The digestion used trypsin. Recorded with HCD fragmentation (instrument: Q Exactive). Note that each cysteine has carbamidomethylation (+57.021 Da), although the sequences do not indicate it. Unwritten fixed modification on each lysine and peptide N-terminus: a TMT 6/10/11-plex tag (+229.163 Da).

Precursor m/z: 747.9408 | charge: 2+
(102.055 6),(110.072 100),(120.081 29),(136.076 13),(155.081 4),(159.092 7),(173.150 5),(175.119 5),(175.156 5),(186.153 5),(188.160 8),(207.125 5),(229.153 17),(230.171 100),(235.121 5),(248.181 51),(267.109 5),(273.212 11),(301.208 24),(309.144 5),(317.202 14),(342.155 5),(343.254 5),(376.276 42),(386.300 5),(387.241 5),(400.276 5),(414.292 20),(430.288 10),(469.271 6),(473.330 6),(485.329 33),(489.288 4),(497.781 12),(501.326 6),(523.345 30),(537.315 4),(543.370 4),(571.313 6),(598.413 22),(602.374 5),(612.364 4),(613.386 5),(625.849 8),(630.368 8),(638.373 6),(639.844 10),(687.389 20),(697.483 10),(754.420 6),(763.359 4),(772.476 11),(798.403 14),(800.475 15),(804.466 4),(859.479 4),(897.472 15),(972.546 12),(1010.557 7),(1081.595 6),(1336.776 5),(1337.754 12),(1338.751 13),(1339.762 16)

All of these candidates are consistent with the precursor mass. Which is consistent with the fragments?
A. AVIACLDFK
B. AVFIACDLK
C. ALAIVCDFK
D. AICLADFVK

Answer: C
Matched b and y ion counts: 6 for A, 3 for B, 13 for C and 4 for D.

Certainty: 0.99
Fragment ions: 376.276 y1 | 523.345 y2 | 638.373 y3 | 798.403 y4 | 897.472 y5 | 1010.557 y6 | 1081.595 y7 | 301.208 b1 | 414.292 b2 | 485.329 b3 | 598.413 b4 | 697.483 b5 | 972.546 b7 | 273.212 a1 | 386.300 a2 | 120.081 F immonium | 230.171 intact tag